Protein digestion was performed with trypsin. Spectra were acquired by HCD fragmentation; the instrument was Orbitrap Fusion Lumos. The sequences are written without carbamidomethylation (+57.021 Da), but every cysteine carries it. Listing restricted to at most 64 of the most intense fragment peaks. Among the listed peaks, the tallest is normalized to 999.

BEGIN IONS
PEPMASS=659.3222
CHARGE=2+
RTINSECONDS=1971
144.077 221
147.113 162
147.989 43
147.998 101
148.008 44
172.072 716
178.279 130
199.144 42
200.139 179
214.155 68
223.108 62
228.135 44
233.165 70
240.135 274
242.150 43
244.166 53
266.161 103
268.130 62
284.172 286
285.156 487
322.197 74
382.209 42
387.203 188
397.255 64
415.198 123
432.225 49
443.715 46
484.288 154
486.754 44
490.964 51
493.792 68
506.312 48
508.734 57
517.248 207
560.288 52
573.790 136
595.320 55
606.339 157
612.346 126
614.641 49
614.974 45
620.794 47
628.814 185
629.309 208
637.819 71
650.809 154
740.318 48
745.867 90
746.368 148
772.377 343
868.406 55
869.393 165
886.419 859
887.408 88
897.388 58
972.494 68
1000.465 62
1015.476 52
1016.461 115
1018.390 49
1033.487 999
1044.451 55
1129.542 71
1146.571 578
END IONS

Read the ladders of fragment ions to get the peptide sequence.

The precursor, m/z 659.3222 with charge state 2+, has neutral mass 1316.630 Da.

The y ladder begins at 19.018 (water plus a proton) and is read from the C-terminus:
y1 147.113: +128.095 = K
y2 284.172: +137.059 = H
y3 397.255: +113.083 = L/I
y4 484.288: +87.033 = S
y5 612.346: +128.058 = Q
y6 772.377: +160.031 = C(+57.02)
y7 886.419: +114.042 = N
y8 1033.487: +147.068 = F
y9 1146.571: +113.084 = L/I
Last y ion to MH+: 171.07 = a gap (could be G + N, in either order)

b series | from N-terminus | start H+ (1.007):
b? 172.072: +171.065 = a gap (could be G + N, in either order)
b? 285.156: +113.084 = L/I
b? 432.225: +147.069 = F

These singly charged ions give only part of the sequence: [171.065 Da]LFNCQSLHK. Any L could be I.

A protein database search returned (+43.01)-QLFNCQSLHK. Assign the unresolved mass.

The gap of 171.065 is (+43.01)-Q, calculated 171.064.
Calculated mass 1316.630 Da; observed 1316.630 Da.

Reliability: 0.90
Labelled peaks: 144.077 = a1, 147.113 = y1, 172.072 = b1, 266.161 = y2-H2O, 268.130 = b2-NH3, 284.172 = y2, 285.156 = b2, 397.255 = y3, 415.198 = b3-NH3, 432.225 = b3, 443.715 = y7++, 484.288 = y4, 508.734 = y8-NH3++, 517.248 = y8++, 573.790 = y9++, 595.320 = y5-NH3, 612.346 = y5, 650.809 = p-NH3++, 772.377 = y6, 868.406 = y7-H2O, 869.393 = y7-NH3, 886.419 = y7, 1015.476 = y8-H2O, 1016.461 = b8-H2O, 1033.487 = y8, 1129.542 = y9-NH3, 1146.571 = y9